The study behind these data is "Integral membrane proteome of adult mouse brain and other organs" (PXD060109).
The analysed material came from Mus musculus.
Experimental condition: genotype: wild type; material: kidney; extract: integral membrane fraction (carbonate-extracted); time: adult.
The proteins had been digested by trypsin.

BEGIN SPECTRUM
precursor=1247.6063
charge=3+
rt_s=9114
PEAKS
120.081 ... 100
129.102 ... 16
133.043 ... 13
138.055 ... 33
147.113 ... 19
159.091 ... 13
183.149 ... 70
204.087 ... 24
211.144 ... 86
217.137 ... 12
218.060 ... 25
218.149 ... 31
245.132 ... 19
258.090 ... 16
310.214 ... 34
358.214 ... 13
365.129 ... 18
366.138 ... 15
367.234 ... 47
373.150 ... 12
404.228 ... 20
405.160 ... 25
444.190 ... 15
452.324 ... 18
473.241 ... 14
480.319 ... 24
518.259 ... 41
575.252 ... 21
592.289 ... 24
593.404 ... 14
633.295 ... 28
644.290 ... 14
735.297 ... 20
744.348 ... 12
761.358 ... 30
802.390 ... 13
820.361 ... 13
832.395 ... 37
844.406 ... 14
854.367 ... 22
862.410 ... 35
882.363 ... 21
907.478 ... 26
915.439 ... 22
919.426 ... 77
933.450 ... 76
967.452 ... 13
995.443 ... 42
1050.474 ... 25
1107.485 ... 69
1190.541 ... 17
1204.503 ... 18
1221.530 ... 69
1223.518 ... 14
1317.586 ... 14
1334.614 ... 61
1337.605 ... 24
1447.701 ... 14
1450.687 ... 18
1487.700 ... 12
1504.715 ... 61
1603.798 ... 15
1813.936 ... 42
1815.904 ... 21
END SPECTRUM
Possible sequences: {"MLLDQGGFAPC(cam)FLGC(cam)FLPLVGILNGMSAQDNWAK": 0.99}
Modified residues: carbamidomethylation on C11 and carbamidomethylation on C15
Mass error: -1.4 ppm
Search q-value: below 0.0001
Protein: Mitochondrial inner membrane protein Mpv17 (Mpv17, P19258)
Measured neutral mass: 3739.797 Da
Order taken from the database: M1-L2, Q5-F8, P10-C11, G14-L17, P18-L19, D30-N31
Marked peaks:
147.113,y1
218.149,y2
404.228,y3
633.295,y5
761.358,y6
832.395,y7
919.426,y8
1050.474,y9
1107.485,y10
1221.530,y11
1334.614,y12
1447.701,y13
1504.715,y14
1603.798,y15
802.390,y15^2+
1813.936,y17
907.478,y17^2+
245.132,b2
358.214,b3
473.241,b4
862.410,b8
933.450,b9
1190.541,b11
1337.605,b12
1450.687,b13
129.102,y1-18
1204.503,y11-17
1317.586,y12-17
1487.700,y14-17
744.348,y14-17^2+
844.406,b8-18
915.439,b9-18
217.137,a2
183.149,LP-28 internal
211.144,LP internal
218.060,GC(cam) internal
258.090,PC(cam) internal
310.214,PLV internal
365.129,GC(cam)F internal
367.234,PLVG internal
405.160,PC(cam)F internal
480.319,PLVGI internal
593.404,PLVGIL internal
735.297,PC(cam)FLGC(cam) internal
120.081,Imm-F
133.043,Imm-C(cam)
159.091,Imm-W